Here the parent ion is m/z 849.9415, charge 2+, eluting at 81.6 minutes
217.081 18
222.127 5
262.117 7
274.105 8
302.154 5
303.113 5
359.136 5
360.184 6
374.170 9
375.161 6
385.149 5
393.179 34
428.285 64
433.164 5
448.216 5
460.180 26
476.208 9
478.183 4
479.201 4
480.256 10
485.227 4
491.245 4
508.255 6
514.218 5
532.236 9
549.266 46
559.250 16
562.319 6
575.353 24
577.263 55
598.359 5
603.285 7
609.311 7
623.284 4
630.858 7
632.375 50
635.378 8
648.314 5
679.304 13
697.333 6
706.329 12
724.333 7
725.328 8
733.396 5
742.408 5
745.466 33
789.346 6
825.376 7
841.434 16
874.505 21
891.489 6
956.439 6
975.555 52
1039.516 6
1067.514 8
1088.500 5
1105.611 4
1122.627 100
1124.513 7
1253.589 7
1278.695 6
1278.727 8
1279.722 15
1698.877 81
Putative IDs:
#1 TDGFGVFTELGFPIAK: 50%
#2 TDGFGVFTEIGFPIAK: 50%
Explained peaks under the best match:
1122.627: y(10)
1698.877: prec
428.285: y(4)
577.263: b(6)
975.555: y(9)
632.375: y(6)
549.266: a(6)
745.466: y(7)
460.180: b(5)-H2O
575.353: y(5)
874.505: y(8)
217.081: b(2)
841.434: prec-NH3++
559.250: b(6)-H2O
706.329: b(7)-H2O
274.105: b(3)
1067.514: b(10)
825.376: b(8)
1253.589: b(12)-H2O
630.858: y(12)-H2O++
262.117: int(GFG)
724.333: b(7)
1124.513: b(11)
1278.695: y(12)
1039.516: a(10)
733.396: y(14)-NH3++
1105.611: y(10)-NH3

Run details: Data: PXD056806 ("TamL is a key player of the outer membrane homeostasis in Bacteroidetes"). Source organism: Flavobacterium johnsoniae. Recorded for this sample: medium: CYE medium. Digest: trypsin. The instrument was timsTOF Pro.